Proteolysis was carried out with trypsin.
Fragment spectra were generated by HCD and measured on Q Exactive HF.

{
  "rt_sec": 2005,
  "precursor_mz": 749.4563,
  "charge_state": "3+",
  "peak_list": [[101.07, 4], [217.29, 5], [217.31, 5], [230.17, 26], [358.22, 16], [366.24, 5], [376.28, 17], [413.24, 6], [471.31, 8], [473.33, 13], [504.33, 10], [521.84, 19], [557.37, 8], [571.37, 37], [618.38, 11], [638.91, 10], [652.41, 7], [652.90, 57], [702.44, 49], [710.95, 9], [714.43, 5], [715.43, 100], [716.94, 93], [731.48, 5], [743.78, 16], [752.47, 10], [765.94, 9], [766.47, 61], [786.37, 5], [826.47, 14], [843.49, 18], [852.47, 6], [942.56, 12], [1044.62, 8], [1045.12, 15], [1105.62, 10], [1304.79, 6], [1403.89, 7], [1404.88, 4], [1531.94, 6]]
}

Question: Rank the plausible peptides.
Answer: [TMT6plex]-SGK[TMT6plex]PLTVYVQPNQK[TMT6plex] [99%]

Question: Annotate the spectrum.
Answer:
376.28: y1 +K[TMT6plex]
504.33: y2 +Q
618.38: y3 +N
715.43: y4 +P
358.22: y4 2+
843.49: y5 +Q
942.56: y6 +V
1105.62: y7 +Y
731.48: b3 +[TMT6plex]-SGK[TMT6plex]
366.24: b3 2+
471.31: b5 2+ +PL
521.84: b6 2+ +T
571.37: b7 2+ +V
1304.79: b8 +Y
652.90: b8 2+
702.44: b9 2+ +V
1531.94: b10 +Q
766.47: b10 2+
826.47: y5-NH3
743.78: parent-NH3 3+
101.07: imm. Q
230.17: intact tag

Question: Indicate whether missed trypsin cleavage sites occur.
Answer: Zero missed sites.

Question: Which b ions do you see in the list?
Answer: b3, b5, b6, b7, b8, b9 and b10.

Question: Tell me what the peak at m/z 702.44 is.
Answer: The ion observed at m/z 702.44 is b9 2+. It represents the first 9 residues (SGKPLTVYV), charge 2+.